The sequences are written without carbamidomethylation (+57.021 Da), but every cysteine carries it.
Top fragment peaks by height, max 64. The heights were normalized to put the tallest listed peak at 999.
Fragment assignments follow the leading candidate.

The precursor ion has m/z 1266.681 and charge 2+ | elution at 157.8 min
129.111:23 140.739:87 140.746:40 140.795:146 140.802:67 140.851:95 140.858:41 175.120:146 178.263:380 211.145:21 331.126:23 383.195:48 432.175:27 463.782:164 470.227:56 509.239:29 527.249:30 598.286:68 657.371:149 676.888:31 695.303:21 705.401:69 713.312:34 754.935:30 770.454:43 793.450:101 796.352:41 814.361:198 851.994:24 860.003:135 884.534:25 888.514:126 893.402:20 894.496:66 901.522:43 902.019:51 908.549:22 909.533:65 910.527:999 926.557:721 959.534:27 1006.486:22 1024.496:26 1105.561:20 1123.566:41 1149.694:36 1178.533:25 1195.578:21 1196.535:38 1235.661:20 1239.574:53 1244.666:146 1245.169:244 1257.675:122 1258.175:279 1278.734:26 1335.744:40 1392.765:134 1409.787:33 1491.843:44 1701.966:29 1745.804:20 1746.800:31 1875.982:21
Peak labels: 175.120: y1 | 657.371: y6 | 926.557: y8 | 676.888: y12^2+ | 1409.787: y13 | 705.401: y13^2+ | 754.935: y14^2+ | 860.003: y16^2+ | 910.527: y17^2+ | 383.195: b4 | 470.227: b5 | 527.249: b6 | 598.286: b7 | 713.312: b8 | 814.361: b9 | 1024.496: b11 | 1123.566: b12 | 1875.982: b19 | 908.549: y8-H2O | 909.533: y8-NH3 | 1335.744: y12-NH3 | 1392.765: y13-NH3 | 1491.843: y14-NH3 | 1701.966: y16-NH3 | 901.522: y17-H2O^2+ | 902.019: y17-NH3^2+ | 959.534: y18-NH3^2+ | 509.239: b6-H2O | 695.303: b8-H2O | 796.352: b9-H2O | 893.402: b10-H2O | 1006.486: b11-H2O | 1105.561: b12-H2O | 1257.675: p-H2O^2+ | 1258.175: p-NH3^2+ | 211.145: int. PL | 331.126: int. SGAD
Candidates:
* (-17.03)-QTGLSGADTPLVGPTIDLRPGQTVR: 99%
Modified residues: cyclisation to pyroglutamate on the N-terminus; Elemental formula: C109H182N32O37; Theoretical neutral mass: 2531.3344 Da; Bonds covered: 12 of 24; Protein's organism: Rhizobium etli; Measured neutral mass: 2531.347 Da

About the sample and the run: The analysed material came from Rhizobium etli CFN 42. Sample conditions: strain: CFN42; material: bacteroids from root nodules; setting: symbiosis with Phaseolus vulgaris; time: 18 days post-inoculation. The peptides come from proteins digested with trypsin. The mass spectrometer used was LTQ, with HCD as the fragmentation method.